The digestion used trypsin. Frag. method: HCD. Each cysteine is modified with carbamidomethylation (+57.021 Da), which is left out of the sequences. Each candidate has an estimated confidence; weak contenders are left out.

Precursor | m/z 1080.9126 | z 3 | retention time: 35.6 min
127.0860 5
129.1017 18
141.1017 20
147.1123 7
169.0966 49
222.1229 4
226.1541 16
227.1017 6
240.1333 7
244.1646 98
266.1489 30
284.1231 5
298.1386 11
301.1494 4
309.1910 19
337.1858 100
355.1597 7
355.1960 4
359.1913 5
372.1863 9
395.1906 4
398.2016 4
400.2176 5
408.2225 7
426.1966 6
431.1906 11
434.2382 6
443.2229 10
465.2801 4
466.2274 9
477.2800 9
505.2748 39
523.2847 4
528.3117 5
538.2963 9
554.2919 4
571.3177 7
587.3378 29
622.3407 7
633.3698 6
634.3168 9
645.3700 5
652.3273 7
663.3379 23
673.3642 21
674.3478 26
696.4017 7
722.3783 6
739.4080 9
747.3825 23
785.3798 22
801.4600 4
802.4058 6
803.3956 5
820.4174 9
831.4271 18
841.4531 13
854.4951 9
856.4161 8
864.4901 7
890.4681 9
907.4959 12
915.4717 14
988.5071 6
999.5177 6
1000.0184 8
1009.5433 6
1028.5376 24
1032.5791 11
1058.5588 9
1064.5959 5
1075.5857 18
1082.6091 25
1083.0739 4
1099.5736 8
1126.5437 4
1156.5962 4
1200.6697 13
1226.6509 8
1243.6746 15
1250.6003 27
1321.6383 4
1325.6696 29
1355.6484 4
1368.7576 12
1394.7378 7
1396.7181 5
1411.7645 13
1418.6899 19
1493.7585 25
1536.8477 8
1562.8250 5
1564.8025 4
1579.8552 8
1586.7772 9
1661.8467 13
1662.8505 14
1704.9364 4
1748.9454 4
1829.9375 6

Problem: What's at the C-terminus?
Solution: Lysine (K).

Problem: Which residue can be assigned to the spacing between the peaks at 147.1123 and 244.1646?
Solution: Gap: 97.0523 | Match: proline (P) | Residue mass: 97.0528

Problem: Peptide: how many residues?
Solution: It has 33 residues.

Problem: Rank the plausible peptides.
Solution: (+43.01)-KEAAKPAPAPAPAPAPAPAPAPEAPKEPAFDPK [0.99]

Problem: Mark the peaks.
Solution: 337.1858 internal PAPA; 244.1646 y2; 169.0966 internal PA; 505.2748 internal PAPAPA; 266.1489 internal PAP; 1325.6696 y12; 674.3478 y6; 1493.7585 y14; 1028.5376 y9; 663.3379 y12(2+); 747.3825 y14(2+); 785.3798 y7-H2O; 141.1017 internal PA-CO; 1075.5857 b11; 831.4271 y16(2+); 129.1017 y1-H2O; 226.1541 y2-H2O; 1243.6746 b13; 1662.8505 y16 M+1; 915.4717 y18(2+); 1411.7645 b15; 1661.8467 y16; 907.4959 b9; 298.1386 internal APE; 431.1906 internal PAFD; 443.2229 b4; 890.4681 b9-NH3; 739.4080 b7; 1058.5588 b11-NH3; 538.2963 b11(2+); 372.1863 b3; 466.2274 internal PAPEA; 1226.6509 b13-NH3; 1000.0184 y20(2+) M+1; 1579.8552 b17; 1099.5736 y10; 240.1333 internal APA; 355.1597 b3-NH3; 1394.7378 b15-NH3; 571.3177 b5; 147.1123 y1; 652.3273 internal PEAPKE; 622.3407 b13(2+); 1829.9375 y18; 426.1966 b4-NH3; 434.2382 internal PAPAP; 999.5177 y20(2+); 227.1017 internal PE; 722.3783 b7-NH3; 803.3956 y7; 284.1231 b2-NH3; 400.2176 internal EAAK; 359.1913 y3; 1562.8250 b17-NH3; 355.1960 internal PKE; 301.1494 b2; 523.2847 internal PEAPK; 554.2919 b5-NH3; 395.1906 internal PAPE; 1564.8025 y15

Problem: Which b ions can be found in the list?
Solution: b2, b3, b4, b5, b7, b9, b11, b13, b15 and b17.

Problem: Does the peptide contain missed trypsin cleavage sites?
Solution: 2 left uncut: after K1 and K26.